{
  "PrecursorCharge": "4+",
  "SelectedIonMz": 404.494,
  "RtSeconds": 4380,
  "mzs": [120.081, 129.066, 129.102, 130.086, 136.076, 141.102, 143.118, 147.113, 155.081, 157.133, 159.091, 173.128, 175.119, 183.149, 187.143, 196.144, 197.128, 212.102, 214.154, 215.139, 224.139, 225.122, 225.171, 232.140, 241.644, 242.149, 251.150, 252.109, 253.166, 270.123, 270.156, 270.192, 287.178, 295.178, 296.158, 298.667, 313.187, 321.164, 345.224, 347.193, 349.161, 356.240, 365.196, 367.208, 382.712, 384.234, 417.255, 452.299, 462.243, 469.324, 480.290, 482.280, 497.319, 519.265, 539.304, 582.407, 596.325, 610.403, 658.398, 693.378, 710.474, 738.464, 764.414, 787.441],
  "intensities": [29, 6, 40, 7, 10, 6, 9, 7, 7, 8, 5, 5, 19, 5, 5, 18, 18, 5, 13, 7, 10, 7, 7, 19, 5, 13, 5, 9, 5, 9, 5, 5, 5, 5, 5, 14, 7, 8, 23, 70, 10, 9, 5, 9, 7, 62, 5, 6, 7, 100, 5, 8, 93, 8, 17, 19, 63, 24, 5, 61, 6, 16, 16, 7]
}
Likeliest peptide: RLNLLQLAPGGHLGR
Estimated probability: 0.99
Other candidates: none found
Mods: none
Formula: C71H123N25O18
Explained intensity: 74%
Cleavages seen: 13 of 14
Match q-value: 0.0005
Order not fixed by the main ion series: R1-L2
Explained peaks:
155.081	PG internal
175.119	y1
212.102	PGG internal
214.154	LQ-CO internal
232.140	y2
241.644	y4^2
242.149	LQ internal
251.150	HL internal
252.109	GGH internal
253.166	b2-NH3
270.156	y5^2
270.192	b2
298.667	y6^2
313.187	QLA internal
345.224	y3
347.193	y7^2
349.161	PGGH internal
356.240	a3
365.196	GGHL internal
367.208	b3-NH3
382.712	y8^2
384.234	b3
462.243	PGGHL internal
469.324	a4
480.290	b4-NH3
482.280	y4
497.319	b4
519.265	PGGHLG internal
539.304	y5
582.407	a5
596.325	y6
610.403	b5
693.378	y7
738.464	b6
764.414	y8

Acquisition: Proteins were proteolysed with trypsin. Acquired on Q Exactive with HCD.